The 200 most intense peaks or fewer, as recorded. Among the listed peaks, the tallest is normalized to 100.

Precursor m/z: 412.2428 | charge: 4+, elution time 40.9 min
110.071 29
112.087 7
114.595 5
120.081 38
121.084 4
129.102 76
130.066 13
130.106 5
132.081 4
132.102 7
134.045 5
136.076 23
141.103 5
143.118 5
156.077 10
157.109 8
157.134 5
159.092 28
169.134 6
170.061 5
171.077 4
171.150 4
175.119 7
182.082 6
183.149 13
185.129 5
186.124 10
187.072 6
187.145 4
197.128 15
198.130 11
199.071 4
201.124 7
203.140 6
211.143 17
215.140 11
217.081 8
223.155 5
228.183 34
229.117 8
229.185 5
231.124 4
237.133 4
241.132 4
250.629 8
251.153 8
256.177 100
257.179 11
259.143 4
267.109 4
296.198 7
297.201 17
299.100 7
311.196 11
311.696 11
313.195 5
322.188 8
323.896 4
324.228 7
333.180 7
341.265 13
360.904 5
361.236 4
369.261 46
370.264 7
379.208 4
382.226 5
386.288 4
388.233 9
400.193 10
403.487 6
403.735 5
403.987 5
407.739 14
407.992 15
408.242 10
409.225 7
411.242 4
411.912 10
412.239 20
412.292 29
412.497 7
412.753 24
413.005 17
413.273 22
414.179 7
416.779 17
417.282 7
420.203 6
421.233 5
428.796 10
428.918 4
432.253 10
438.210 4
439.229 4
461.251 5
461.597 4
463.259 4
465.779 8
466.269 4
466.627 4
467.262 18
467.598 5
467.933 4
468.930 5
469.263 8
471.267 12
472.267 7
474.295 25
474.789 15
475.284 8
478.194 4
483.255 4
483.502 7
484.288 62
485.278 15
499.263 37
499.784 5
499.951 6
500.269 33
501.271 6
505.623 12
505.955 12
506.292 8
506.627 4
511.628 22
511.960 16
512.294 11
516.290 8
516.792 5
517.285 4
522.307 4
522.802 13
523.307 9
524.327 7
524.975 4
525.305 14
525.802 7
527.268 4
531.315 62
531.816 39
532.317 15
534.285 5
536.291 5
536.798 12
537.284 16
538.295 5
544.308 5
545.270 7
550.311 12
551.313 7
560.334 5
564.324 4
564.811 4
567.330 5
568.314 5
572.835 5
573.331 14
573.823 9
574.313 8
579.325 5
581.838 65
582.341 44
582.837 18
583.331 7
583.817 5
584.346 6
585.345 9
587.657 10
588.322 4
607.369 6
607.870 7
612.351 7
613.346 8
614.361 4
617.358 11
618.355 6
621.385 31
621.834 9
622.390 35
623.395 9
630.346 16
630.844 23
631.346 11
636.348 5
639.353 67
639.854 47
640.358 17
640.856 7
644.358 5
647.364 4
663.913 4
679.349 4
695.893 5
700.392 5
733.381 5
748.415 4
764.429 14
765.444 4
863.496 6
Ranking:
#1 RVLDTNDRFLRKI [99%]
PTMs: none; Chemical formula: C72H124N24O20; Precursor error: -0.2 ppm; Intensity explained: 43%; Bonds covered: 7 of 12; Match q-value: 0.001; Measured neutral mass: 1644.942 Da; Stretches of unproven order: R1-V2, R8-K12
Peaks accounted for: 112.087 R-17 immonium | 120.081 b2-17^2 | 132.102 y1 | 199.071 int(DT-18) | 201.124 int(LD-28) | 217.081 int(DT) | 228.183 a2 | 229.117 int(LD) | 229.185 a2+i | 256.177 b2 | 257.179 b2+i | 341.265 a3 | 369.261 b3 | 370.264 b3+i | 388.233 y9^3 | 407.739 precursor-18^4 | 407.992 precursor-18^4+i | 408.242 precursor-18^4+2i | 416.779 y6^2 | 417.282 y6^2+i | 465.779 y7-17^2 | 467.262 b4-17 | 474.295 y7^2 | 484.288 b4 | 505.623 b12^3 | 505.955 b12^3+i | 506.292 b12^3+2i | 506.627 b12^3+3i | 522.307 y8-18^2 | 522.802 y8-17^2 | 523.307 y8-17^2+i | 531.315 y8^2 | 531.816 y8^2+i | 532.317 y8^2+2i | 567.330 b5-18 | 568.314 b5-17 | 572.835 y9-18^2 | 573.331 y9-17^2 | 581.838 y9^2 | 582.341 y9^2+i | 582.837 y9^2+2i | 630.346 y10-18^2 | 630.844 y10-17^2 | 631.346 y10-17^2+i | 639.353 y10^2 | 639.854 y10^2+i | 640.358 y10^2+2i | 640.856 y10^2+3i | 695.893 y11^2

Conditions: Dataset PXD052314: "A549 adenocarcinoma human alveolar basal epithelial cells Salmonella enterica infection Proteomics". The study's record names Escherichia coli and Homo sapiens. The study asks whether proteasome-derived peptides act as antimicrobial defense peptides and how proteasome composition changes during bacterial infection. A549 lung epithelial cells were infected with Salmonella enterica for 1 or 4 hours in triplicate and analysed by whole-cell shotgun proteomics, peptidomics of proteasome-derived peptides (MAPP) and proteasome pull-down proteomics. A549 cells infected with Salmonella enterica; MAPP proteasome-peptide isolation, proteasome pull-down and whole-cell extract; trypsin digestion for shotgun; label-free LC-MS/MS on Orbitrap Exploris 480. Sample conditions: strain: A549; material: cells. Take into account that no protease digestion was applied to these peptides. Peptides were fragmented with HCD and the spectra were recorded on Orbitrap Exploris 480.